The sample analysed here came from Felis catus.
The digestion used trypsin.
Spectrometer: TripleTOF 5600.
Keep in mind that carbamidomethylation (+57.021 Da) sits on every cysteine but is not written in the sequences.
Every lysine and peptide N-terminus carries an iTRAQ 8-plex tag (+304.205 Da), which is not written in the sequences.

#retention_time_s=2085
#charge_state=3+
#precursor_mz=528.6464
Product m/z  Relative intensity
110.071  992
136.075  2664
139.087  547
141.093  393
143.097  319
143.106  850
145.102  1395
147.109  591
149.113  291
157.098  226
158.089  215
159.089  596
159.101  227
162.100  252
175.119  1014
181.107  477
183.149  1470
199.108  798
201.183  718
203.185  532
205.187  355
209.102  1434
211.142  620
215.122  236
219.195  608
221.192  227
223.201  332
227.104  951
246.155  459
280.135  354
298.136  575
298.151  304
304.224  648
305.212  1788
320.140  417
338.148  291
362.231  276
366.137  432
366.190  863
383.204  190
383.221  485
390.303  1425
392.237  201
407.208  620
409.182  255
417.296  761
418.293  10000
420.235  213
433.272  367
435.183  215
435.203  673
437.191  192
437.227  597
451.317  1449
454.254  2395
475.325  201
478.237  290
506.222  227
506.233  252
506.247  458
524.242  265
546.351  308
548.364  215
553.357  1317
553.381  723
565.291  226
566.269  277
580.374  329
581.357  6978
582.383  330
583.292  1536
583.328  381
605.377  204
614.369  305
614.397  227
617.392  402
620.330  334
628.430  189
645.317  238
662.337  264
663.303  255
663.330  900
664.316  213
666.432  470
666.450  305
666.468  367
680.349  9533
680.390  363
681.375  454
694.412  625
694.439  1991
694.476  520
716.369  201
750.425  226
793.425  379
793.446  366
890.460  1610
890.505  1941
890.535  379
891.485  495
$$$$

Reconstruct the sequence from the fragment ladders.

The precursor ion (m/z 528.6464, charge 3+) has a neutral mass of 1582.917 Da.

Here is the y series, read from the C-terminus and starting from water plus a proton (19.018):
y1 175.119: +156.101 = R
y2 246.155: +71.036 = A
y3 383.221: +137.066 = H
y4 454.254: +71.033 = A
y5 583.292: +129.038 = E
y6 680.349: +97.057 = P
y7 793.425: +113.076 = L/I
Last y ion to whole peptide (MH+): 790.50 = a gap, left open

b ladder, starting at 1.007 for a proton, read from the N-terminus:
b1 418.293: +417.286 = L/I with the terminal +304.21
b2 581.357: +163.064 = Y
b3 694.439: +113.082 = L/I

The complement of y 793.425 lies 97.07 from b 694.439: P

The matching peptide is IYIPLPEAHAR; 1582.914 Da is its calculated mass. The ladders do not distinguish L from I.

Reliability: high, 99%
Peak labels:
- b1, 418.293
- y6, 680.349
- b2, 581.357
- immonium Y, 136.075
- y4, 454.254
- b3, 694.439
- whole tag, 305.212
- y5, 583.292
- int IP-CO, 183.149
- int AH, 209.102
- a1, 390.303
- a2, 553.357
- y1, 175.119
- immonium H, 110.071
- y6-NH3, 663.330
- y3-NH3, 366.190
- int IP, 211.142
- y4-NH3, 437.227
- int PEA, 298.136
- y3, 383.221
- int AH-CO, 181.107
- y2, 246.155
- y7, 793.425
- a3, 666.450
- y5-NH3, 566.269
- y6-H2O, 662.337
- int EAHA, 409.182
- int PEAHA, 506.233
- y5-H2O, 565.291